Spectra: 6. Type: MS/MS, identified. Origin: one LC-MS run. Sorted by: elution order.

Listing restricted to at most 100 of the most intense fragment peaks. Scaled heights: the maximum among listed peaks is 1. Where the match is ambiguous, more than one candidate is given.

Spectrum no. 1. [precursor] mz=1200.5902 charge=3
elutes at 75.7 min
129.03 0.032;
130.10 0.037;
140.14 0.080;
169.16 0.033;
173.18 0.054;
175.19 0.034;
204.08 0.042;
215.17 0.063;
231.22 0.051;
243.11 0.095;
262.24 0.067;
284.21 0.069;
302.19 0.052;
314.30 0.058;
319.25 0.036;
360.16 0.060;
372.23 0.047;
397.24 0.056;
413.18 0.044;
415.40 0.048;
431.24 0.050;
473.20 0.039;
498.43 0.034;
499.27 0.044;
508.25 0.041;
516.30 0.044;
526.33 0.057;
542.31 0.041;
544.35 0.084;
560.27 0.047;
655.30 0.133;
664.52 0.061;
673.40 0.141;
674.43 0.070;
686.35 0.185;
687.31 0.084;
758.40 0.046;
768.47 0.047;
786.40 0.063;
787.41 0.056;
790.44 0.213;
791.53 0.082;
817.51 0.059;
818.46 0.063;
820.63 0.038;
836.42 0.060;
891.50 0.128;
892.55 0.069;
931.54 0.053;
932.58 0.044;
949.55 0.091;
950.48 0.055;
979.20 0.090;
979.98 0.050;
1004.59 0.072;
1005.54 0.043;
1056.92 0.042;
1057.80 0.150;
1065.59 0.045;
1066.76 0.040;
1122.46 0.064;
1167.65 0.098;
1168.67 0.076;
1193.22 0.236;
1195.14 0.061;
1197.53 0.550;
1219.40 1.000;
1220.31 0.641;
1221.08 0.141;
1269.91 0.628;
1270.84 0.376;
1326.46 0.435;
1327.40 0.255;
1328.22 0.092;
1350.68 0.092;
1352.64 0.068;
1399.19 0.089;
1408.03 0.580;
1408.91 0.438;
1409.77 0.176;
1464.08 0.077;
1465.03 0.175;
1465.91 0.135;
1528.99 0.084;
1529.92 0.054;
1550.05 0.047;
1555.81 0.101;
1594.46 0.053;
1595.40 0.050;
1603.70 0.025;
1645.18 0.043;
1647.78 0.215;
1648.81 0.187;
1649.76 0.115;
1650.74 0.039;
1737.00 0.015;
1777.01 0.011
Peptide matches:
#1 LEATEEIYLTPVQRPPDPAEPTSTFMPPTESR	99%
Modifications: none
Chemical formula: C159H247N39O54S
Theoretical neutral mass: 3598.7501 Da
Explained intensity: 43%
Identified fragments:
| m/z | ion |
|---|---|
| 1219.40 | y22 2+ |
| 1269.91 | y23 2+ |
| 1408.03 | y25 2+ |
| 1326.46 | y24 2+ |
| 1647.78 | y15 |
| 1648.81 | y15 M+1 |
| 686.35 | y6 |
| 673.40 | b6 |
| 655.30 | b6-H2O |
| 243.11 | b2 |
| 1350.68 | y12 |
| 949.55 | b8 |
| 979.20 | y18 2+ |
| 687.31 | y6 M+1 |
| 544.35 | b5 |
| 1528.99 | y27 2+ |
| 674.43 | b6 M+1 |
| 262.24 | y2 |
| 786.40 | b7 |
| 215.17 | a2 |
| 817.51 | y7 |
| 314.30 | b3 |
| 526.33 | b5-H2O |
| 397.24 | b4-H2O |
| 950.48 | b8 M+1 |
| 931.54 | b8-H2O |
| 415.40 | b4 |
| 768.47 | b7-H2O |
| 1065.59 | y9 |
| 516.30 | a5 |
| 175.19 | y1 |

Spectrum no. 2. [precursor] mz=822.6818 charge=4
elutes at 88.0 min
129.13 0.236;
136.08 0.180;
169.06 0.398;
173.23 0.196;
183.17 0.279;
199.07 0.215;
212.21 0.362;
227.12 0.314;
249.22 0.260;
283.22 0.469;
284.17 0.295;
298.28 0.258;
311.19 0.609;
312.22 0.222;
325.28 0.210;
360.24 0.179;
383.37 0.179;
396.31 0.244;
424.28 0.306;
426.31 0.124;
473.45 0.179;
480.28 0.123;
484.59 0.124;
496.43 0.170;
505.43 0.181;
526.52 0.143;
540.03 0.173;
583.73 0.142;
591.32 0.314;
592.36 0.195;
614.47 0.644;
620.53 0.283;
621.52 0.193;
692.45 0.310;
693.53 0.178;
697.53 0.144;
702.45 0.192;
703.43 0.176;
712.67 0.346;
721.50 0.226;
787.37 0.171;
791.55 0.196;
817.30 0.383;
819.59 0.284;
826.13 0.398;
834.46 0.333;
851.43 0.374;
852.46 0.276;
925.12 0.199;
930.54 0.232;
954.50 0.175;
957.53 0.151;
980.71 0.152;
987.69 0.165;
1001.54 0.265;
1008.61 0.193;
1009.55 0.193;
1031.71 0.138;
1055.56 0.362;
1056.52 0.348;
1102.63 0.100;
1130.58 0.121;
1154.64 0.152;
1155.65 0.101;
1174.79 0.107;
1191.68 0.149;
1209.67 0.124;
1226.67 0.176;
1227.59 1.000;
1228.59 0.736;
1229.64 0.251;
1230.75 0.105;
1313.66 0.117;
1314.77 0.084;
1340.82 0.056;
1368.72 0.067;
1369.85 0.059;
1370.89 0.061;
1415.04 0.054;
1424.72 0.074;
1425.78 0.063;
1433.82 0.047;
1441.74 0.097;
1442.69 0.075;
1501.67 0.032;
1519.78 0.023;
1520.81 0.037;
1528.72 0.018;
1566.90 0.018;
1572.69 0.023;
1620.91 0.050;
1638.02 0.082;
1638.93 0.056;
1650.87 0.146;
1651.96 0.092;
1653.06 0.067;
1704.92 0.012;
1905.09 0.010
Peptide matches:
#1 QSPVKTPIPMSFQPVPGGVLPEALDTSHGTSI	90%
Modifications: none
Chemical formula: C147H235N37O46S
Theoretical neutral mass: 3286.6908 Da
Explained intensity: 35%
Identified fragments:
| m/z | ion |
|---|---|
| 1227.59 | y12 |
| 1228.59 | y12 M+1 |
| 614.47 | y12 2+ |
| 826.13 | y17 2+ |
| 817.30 | y8 |
| 851.43 | b8 |
| 834.46 | b8-NH3 |
| 819.59 | b15 2+ |
| 1001.54 | y10 |
| 930.54 | y9 or b9-H2O |
| 721.50 | b13 2+ or b7-NH3 |
| 199.07 | b2-NH3 |
| 925.12 | b18 2+ |
| 702.45 | y7 |
| 1650.87 | y17 |
| 583.73 | b11 2+ |
| 426.31 | b8 2+ |
| 1130.58 | y11 |
| 1313.66 | b12 |
| 1441.74 | b13 |
| 1651.96 | y17 M+1 |
| 1314.77 | b12 M+1 |
| 1638.02 | b15 |
| 1442.69 | b13 M+1 |
| 1424.72 | b13-NH3 |
| 1425.78 | b13-NH3 M+1 |
| 1340.82 | y13 |
| 1638.93 | b15 M+1 |
| 1620.91 | b15-NH3 |
| 1520.81 | b14-H2O |

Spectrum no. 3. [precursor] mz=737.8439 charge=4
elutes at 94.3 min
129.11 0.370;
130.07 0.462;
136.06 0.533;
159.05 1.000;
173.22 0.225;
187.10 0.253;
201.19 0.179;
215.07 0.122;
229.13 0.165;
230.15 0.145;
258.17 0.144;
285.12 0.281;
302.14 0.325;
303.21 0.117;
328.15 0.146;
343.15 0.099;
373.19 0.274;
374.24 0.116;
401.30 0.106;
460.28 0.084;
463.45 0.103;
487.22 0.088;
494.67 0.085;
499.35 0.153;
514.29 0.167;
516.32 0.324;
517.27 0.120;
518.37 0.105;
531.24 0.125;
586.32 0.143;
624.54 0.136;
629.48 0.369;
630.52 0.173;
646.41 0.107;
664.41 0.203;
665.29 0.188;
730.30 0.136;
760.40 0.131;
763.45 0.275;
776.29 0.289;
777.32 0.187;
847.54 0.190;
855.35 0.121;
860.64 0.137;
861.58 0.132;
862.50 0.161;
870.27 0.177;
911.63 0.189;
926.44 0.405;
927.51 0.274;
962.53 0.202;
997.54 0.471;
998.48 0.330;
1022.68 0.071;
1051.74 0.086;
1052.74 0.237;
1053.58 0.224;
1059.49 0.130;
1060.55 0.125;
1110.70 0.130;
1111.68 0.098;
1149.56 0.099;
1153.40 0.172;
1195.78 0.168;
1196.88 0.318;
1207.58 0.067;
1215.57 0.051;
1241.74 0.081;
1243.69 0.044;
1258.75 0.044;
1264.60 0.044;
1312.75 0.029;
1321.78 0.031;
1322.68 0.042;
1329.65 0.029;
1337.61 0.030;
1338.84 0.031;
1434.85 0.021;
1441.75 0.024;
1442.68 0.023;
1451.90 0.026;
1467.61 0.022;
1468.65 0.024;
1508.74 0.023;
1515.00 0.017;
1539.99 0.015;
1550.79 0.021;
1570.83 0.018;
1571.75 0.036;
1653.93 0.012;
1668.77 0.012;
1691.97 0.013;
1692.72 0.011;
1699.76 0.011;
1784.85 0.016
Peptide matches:
#1 WDAWSSLGDMTKEEAMIAYVEEMKK	99%
Modifications: none
Chemical formula: C130H198N30O42S3
Theoretical neutral mass: 2947.3442 Da
Explained intensity: 45%
Identified fragments:
| m/z | ion |
|---|---|
| 159.05 | imm. W |
| 136.06 | imm. Y |
| 997.54 | y8 |
| 130.07 | y1-NH3 |
| 926.44 | y7 |
| 129.11 | y1-H2O |
| 998.48 | y8 M+1 |
| 302.14 | b2 |
| 763.45 | y6 |
| 373.19 | b3 |
| 927.51 | y7 M+1 |
| 187.10 | b3 2+ |
| 664.41 | y5 |
| 1195.78 | y21 2+ |
| 499.35 | y8 2+ |
| 258.17 | y2-NH3 |
| 1110.70 | y9 |
| 531.24 | a4 |
| 646.41 | b5 or y5-H2O |
| 1149.56 | b10 |
| 1111.68 | y9 M+1 |
| 1241.74 | y10 |
| 1207.58 | b21 2+ |
| 1337.61 | b23 2+ |
| 1312.75 | y11 |
| 1441.75 | y12 |
| 1442.68 | y12 M+1 |
| 1570.83 | y13 |

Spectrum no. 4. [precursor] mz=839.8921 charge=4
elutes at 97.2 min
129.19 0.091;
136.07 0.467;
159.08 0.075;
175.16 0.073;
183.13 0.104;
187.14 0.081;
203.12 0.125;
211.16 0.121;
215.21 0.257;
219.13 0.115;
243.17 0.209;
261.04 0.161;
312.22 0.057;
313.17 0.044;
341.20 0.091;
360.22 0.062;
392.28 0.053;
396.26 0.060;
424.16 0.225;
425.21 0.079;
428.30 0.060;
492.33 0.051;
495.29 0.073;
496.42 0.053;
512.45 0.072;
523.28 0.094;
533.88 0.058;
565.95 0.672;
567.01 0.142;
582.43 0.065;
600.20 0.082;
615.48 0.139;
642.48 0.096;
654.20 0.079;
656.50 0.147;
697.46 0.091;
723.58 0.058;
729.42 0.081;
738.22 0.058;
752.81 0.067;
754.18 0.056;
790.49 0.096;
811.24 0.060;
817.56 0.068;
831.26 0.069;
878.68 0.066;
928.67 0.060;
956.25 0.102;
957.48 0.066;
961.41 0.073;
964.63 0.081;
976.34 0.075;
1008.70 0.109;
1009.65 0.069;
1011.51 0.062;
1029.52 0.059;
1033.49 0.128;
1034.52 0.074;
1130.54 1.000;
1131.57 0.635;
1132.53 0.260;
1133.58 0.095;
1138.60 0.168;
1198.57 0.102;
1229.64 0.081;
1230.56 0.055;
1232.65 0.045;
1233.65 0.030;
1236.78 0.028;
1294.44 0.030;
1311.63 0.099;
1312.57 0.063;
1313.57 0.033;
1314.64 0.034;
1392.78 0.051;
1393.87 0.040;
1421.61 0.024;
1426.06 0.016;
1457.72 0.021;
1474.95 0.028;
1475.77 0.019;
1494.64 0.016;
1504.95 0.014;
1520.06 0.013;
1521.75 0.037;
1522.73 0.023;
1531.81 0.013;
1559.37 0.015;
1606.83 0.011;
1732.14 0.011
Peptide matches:
#1 LEYSFKDNSNLYMVMEYVPGGEMFSHLR	98%
Modifications: none
Chemical formula: C151H222N36O45S3
Theoretical neutral mass: 3355.5352 Da
Explained intensity: 51%
Identified fragments:
| m/z | ion |
|---|---|
| 1130.54 | y10 |
| 565.95 | y10 2+ |
| 1131.57 | y10 M+1 |
| 136.07 | imm. Y |
| 215.21 | a2 |
| 243.17 | b2 |
| 656.50 | b11 2+ |
| 615.48 | y11 2+ |
| 1033.49 | y9 |
| 1198.57 | b10 |
| 1311.63 | b11 |
| 790.49 | y6 |
| 600.20 | b10 2+ |
| 1229.64 | y11 |
| 976.34 | y8 |
| 1034.52 | y9 M+1 |
| 175.16 | y1 |
| 495.29 | y4-NH3 |
| 512.45 | y4 |
| 1312.57 | b11 M+1 |
| 1230.56 | y11 M+1 |
| 1392.78 | y12 |
| 1393.87 | y12 M+1 |
| 1521.75 | y13 |
| 1522.73 | y13 M+1 |

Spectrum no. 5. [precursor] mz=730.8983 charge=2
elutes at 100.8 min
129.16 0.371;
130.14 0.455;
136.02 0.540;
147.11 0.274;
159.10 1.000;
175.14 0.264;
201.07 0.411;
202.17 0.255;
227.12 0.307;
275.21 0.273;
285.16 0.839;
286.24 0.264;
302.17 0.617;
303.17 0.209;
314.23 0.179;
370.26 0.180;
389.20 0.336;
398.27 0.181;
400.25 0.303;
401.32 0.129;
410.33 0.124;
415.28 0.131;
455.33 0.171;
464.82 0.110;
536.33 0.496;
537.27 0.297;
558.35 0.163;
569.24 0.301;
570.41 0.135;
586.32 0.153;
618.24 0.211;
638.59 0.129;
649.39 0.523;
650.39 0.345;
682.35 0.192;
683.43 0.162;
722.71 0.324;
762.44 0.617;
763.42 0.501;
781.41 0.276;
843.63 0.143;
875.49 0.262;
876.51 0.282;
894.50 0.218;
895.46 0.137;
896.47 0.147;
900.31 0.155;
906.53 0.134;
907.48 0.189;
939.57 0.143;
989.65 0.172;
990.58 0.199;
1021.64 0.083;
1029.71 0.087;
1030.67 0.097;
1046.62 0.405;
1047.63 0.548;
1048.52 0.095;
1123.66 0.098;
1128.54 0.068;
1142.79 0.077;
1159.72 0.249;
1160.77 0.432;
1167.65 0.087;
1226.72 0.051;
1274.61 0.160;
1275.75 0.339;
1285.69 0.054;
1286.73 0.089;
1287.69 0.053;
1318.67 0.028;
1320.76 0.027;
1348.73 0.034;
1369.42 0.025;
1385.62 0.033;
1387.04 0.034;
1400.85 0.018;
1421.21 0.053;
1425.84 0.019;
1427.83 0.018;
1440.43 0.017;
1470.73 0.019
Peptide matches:
#1 WDLGNLLLFNGAK	99%
Modifications: none
Chemical formula: C69H105N17O18
Theoretical neutral mass: 1459.7823 Da
Explained intensity: 38%
Identified fragments:
| m/z | ion |
|---|---|
| 302.17 | b2 |
| 762.44 | y7 |
| 649.39 | y6 |
| 536.33 | y5 |
| 130.14 | y1-NH3 |
| 1046.62 | y10 |
| 129.16 | y1-H2O |
| 389.20 | y4 |
| 722.71 | precursor-NH3 2+ |
| 569.24 | b5-NH3 |
| 147.11 | y1 |
| 275.21 | y3 |
| 875.49 | y8 |
| 1159.72 | y11 |
| 682.35 | b6-NH3 |
| 907.48 | b8-H2O |
| 989.65 | y9 |
| 558.35 | a5 |
| 1274.61 | y12 |
| 586.32 | b5 |
| 570.41 | b5-NH3 M+1 |
| 415.28 | b3 |
| 1286.73 | a12 |
| 1142.79 | y11-NH3 |
| 1226.72 | b11-NH3 |

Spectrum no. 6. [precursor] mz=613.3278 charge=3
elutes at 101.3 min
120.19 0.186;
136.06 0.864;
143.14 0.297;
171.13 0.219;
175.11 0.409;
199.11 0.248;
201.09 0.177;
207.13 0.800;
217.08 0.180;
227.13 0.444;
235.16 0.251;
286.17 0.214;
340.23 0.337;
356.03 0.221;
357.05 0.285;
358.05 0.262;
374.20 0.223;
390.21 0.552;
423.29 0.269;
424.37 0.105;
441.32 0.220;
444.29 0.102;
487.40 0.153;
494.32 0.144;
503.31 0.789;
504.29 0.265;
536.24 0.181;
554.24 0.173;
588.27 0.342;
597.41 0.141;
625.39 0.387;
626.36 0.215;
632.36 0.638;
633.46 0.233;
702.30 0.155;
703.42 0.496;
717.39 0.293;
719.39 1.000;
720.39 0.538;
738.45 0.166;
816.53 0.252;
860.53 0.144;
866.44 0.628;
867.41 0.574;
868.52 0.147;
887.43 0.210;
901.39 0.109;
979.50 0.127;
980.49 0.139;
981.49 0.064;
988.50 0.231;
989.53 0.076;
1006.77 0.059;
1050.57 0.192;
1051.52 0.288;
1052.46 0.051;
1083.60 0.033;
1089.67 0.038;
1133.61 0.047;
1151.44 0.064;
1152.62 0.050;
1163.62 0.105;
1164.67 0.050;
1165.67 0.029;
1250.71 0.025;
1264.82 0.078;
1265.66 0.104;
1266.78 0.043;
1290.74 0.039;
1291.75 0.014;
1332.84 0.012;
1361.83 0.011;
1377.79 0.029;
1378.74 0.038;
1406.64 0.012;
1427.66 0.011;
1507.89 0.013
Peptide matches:
#1 AYPELTLAIFSEISQR	99%
Modifications: none
Chemical formula: C84H132N20O26
Theoretical neutral mass: 1836.9622 Da
Explained intensity: 48%
Identified fragments:
| m/z | ion |
|---|---|
| 719.39 | y6 |
| 136.06 | imm. Y |
| 207.13 | a2 |
| 503.31 | y4 |
| 632.36 | y5 |
| 866.44 | y7 |
| 390.21 | y3 |
| 720.39 | y6 M+1 |
| 175.11 | y1 |
| 504.29 | y4 M+1 |
| 235.16 | b2 |
| 633.46 | y5 M+1 |
| 286.17 | y2-NH3 |
| 1050.57 | y9 |
| 120.19 | imm. F |
| 217.08 | b2-H2O |
| 702.30 | y6-NH3 |
| 979.50 | y8 |
| 1163.62 | y10 |
| 1264.82 | y11 |
| 1164.67 | y10 M+1 |
| 1377.79 | y12 |

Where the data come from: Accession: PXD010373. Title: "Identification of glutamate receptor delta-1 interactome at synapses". The sample material stems from Mus musculus. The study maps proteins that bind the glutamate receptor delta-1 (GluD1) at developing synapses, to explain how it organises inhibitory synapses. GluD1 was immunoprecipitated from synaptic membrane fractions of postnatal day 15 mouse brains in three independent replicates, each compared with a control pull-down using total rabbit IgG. Recorded for this sample: strain: Swiss; material: brain synaptic membrane fraction; time: postnatal day 15; extract: immunoprecipitation, on-bead tryptic digest. The protease used was trypsin. Fragmentation by HCD; spectra measured on Orbitrap Fusion Lumos. Fragments were measured at unit resolution, so match them within 0.5 m/z.